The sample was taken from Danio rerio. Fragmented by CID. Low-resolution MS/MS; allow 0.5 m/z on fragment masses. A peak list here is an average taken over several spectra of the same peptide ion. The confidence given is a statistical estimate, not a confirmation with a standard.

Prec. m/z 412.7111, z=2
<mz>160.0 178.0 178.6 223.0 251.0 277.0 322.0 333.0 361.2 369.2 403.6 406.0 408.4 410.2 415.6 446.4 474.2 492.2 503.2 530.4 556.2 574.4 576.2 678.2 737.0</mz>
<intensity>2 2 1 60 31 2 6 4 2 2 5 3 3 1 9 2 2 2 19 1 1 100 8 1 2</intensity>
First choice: SYAGLGEK
Estimated probability: 99%
Theoretical neutral mass: 823.4076 Da
Residues whose order the peaks leave open: S1-Y2, G4-L5, G6-E7
Peak labels: 333.0 -> y3 +GEK | 503.2 -> y5 +GL | 574.4 -> y6 +A | 251.0 -> b2 +SY | 322.0 -> b3 +A | 492.2 -> b5 +GL | 678.2 -> b7 +GE | 474.2 -> b5-H2O | 223.0 -> a2 | 403.6 -> prec-H2O++